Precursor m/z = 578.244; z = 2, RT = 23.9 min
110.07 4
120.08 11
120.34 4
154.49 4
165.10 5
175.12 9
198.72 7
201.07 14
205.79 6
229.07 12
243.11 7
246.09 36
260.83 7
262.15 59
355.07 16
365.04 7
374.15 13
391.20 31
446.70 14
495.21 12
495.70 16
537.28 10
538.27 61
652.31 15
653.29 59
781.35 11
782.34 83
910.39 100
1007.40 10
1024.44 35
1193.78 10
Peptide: MNQEDFQ(deam)SR
Match confidence: 99%
Modified residues: deamidation on Q7
Elemental formula: C46H70N14O19S
Explained intensity: 78%
Bonds covered: 8 of 8
Organism: Homo sapiens
Observed mass: 1154.473 Da
Residues the ladder does not order: none
Interpreted peaks: 120.08 = imm. F, 175.12 = y1, 229.07 = b2-NH3, 243.11 = internal-NQ, 246.09 = b2, 262.15 = y2, 374.15 = b3, 391.20 = y3, 446.70 = y7-H2O++, 538.27 = y4, 653.29 = y5, 782.34 = y6, 910.39 = y7, 1007.40 = y8-NH3, 1024.44 = y8

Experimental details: Sample origin: Homo sapiens. Proteins were proteolysed with trypsin. Note that fragmentation was by HCD.